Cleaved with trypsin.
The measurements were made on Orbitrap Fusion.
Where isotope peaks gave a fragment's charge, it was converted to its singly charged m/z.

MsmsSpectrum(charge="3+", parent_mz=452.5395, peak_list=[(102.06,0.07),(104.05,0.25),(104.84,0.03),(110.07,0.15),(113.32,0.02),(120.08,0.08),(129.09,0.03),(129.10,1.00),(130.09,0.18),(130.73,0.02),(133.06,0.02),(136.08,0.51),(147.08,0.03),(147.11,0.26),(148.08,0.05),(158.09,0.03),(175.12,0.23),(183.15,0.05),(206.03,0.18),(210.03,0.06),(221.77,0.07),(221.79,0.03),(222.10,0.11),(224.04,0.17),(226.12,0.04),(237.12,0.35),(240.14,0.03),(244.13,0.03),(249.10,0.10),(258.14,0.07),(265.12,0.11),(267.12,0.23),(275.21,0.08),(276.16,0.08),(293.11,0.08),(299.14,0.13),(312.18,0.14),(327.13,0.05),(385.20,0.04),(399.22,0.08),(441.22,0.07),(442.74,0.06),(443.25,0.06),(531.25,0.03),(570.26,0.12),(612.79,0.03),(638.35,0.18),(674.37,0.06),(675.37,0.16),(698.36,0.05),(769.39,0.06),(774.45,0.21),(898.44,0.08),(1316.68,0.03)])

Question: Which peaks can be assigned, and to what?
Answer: [(175.12, "y1 +R"), (312.18, "y2 +H"), (441.22, "y3 +E"), (570.26, "y4 +E"), (698.36, "y5 +K"), (769.39, "y6 +A"), (385.20, "y6²⁺"), (898.44, "y7 +E"), (531.25, "y8²⁺ +Y"), (612.79, "y9²⁺ +Y"), (158.09, "y1-NH3"), (148.08, "y2-NH3²⁺"), (267.12, "a2"), (102.06, "imm E"), (104.05, "imm M"), (110.07, "imm H"), (136.08, "imm Y")]

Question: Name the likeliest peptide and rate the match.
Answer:
1. MYYEAKEEHR (0.99)

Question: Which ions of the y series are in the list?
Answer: y1, y2, y3, y4, y5, y6, y7, y8 and y9.

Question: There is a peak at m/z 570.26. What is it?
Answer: m/z 570.26: y4, the last 4 residues (EEHR), charge 1+.

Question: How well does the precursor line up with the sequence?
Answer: m/z calculated: 452.5398. Resulting error: -0.7 ppm.

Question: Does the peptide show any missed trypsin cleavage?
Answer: Yes; the enzyme missed 1, after K6.